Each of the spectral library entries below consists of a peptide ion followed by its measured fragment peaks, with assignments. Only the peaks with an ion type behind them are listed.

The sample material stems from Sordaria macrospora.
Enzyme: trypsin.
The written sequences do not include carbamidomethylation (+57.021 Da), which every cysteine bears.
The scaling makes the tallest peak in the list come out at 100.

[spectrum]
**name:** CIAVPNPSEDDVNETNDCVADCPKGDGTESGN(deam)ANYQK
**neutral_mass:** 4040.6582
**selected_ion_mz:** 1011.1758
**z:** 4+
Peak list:
292.1292,2% [internal YQ]
296.1241,1% [internal PSE-H2O]
314.1351,2% [internal PSE]
331.1275,2% [internal TND]
345.1591,100% [b3+]
396.1896,1% [internal PNPS]
416.2320,14% [a4+]
429.1613,6% [internal PSED]
438.2350,6% [y3+]
444.2269,48% [b4+]
525.2307,3% [internal PNPSE]
544.1874,19% [internal PSEDD]
552.2749,6% [y4+]
623.3155,23% [y5+]
643.2531,5% [internal PSEDDV]
655.3245,16% [b6+]
738.3352,4% [y6+]
795.3684,5% [y7+]
882.3982,13% [y8+]
948.4003,1% [y18-NH3++]
993.4290,2% [y9-H2O+]
1097.4409,15% [y30+++]
1143.9668,2% [y21++]
1169.5042,18% [y11+]
1198.4956,19% [b11+]
1200.9944,1% [y22++]
1243.0066,2% [y23-NH3++]
1284.5168,3% [y12+]
1297.5549,8% [b12+]
1307.5107,1% [y24-NH3++]
1316.0361,1% [y24++]
1341.5544,14% [y13+]
1364.5176,3% [y25-NH3++]
1373.0435,3% [y25++]
1548.7065,1% [y15-H2O+]
1549.6550,1% [y15-NH3+]
1566.6989,14% [y15+]
1709.6775,1% [y16-NH3+]
1726.7349,20% [y16+]
1841.7303,7% [y17+]
1912.7909,29% [y18+]
2011.8685,13% [y19+]
2171.9006,22% [y20+]
2286.9258,14% [y21+]
2502.0190,17% [y23+]
2631.0332,7% [y24+]
Match confidence: very high, 98%